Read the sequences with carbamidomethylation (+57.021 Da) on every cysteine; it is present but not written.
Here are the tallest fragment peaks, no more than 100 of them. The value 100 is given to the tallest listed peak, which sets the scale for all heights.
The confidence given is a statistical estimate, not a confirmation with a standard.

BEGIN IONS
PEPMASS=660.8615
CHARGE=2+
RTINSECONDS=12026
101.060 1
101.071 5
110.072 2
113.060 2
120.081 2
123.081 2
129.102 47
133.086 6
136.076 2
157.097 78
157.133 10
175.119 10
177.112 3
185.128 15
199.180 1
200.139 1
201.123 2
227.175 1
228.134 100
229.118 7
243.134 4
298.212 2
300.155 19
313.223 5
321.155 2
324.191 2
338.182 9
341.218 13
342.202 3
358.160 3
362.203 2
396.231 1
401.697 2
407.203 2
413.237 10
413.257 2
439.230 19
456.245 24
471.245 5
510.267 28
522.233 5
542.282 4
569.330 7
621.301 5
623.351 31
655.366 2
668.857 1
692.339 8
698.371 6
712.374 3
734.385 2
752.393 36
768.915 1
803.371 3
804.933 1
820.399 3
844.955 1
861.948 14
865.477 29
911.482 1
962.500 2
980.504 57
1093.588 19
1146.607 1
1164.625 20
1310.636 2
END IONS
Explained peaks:
m/z 175.12: y1 +R
m/z 338.18: y2 +Y
m/z 439.23: y3 +T
m/z 510.27: y4 +A
m/z 623.35: y5 +I
m/z 752.39: y6 +E
m/z 865.48: y7 +L
m/z 980.50: y8 +D
m/z 1093.59: y9 +L
m/z 1164.63: y10 +A
m/z 157.10: b1 +(carb)-L
m/z 228.13: b2 +A
m/z 341.22: b3 +L
m/z 456.25: b4 +D
m/z 569.33: b5 +L
m/z 698.37: b6 +E
m/z 1146.61: b10
m/z 321.16: y2-NH3
m/z 734.39: y6-H2O
m/z 962.50: y8-H2O
m/z 129.10: a1
m/z 200.14: a2
m/z 313.22: a3
m/z 157.13: int. AL-CO
m/z 185.13: int. AL
m/z 201.12: int. LD-CO
m/z 229.12: int. LD
m/z 243.13: int. LE
m/z 300.16: int. ALD
m/z 342.20: int. LDL
m/z 358.16: int. DLE
m/z 413.24: int. ALDL
m/z 471.25: int. LDLE
m/z 136.08: imm Y
Possible sequences:
- (carb)-LALDLEIATYR [0.50]
- (carb)-LALDIEIATYR [0.50]
Leucine and isoleucine cannot be told apart here.
Precursor neutral mass: 1319.708 Da

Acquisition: organism=Homo sapiens. Sample details: strain: K562; material: nuclei; treatment: none (non-crosslinked control); extract: serial poly(A) RNA interactome capture; method: nanoLC-MS/MS Q Exactive Plus, data-dependent; fraction: strong anion exchange pH 11. Protease for the digest: trypsin. The fragments were produced by HCD.